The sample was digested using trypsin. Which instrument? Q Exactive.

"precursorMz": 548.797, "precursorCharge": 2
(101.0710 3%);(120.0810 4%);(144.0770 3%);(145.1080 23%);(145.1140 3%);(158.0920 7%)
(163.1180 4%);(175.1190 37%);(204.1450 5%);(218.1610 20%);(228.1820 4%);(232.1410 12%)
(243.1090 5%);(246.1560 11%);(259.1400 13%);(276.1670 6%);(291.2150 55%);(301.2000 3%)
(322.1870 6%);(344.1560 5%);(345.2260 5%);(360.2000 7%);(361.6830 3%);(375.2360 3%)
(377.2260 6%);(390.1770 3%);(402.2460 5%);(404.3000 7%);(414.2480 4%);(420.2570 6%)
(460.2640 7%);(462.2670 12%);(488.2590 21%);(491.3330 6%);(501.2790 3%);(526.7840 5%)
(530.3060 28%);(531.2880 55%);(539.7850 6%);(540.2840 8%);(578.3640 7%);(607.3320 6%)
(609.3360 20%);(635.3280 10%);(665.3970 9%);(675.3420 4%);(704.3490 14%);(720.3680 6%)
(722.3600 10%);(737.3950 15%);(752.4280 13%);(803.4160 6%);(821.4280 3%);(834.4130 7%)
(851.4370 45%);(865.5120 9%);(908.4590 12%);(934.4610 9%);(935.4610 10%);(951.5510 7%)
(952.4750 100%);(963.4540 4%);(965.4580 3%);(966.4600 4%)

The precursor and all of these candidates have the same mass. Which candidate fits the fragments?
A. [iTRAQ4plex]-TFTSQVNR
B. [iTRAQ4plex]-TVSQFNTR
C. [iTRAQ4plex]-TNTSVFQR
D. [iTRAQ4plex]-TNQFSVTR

The answer is D. b and y ion matches: 3 for A, 6 for B, 5 for C and 13 for D.

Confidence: 99%
Identified fragments: 175.1190 = y1; 276.1670 = y2; 375.2360 = y3; 462.2670 = y4; 609.3360 = y5; 737.3950 = y6; 851.4370 = y7; 246.1560 = b1; 360.2000 = b2; 488.2590 = b3; 635.3280 = b4; 722.3600 = b5; 821.4280 = b6; 158.0920 = y1-NH3; 259.1400 = y2-NH3; 720.3680 = y6-NH3; 834.4130 = y7-NH3; 704.3490 = b5-H2O; 803.4160 = b6-H2O; 218.1610 = a1; 460.2640 = a3; 607.3320 = a4; 540.2840 = p-NH3 2+; 390.1770 = int(NQF); 101.0710 = Q immonium; 120.0810 = F immonium; 145.1080 = intact tag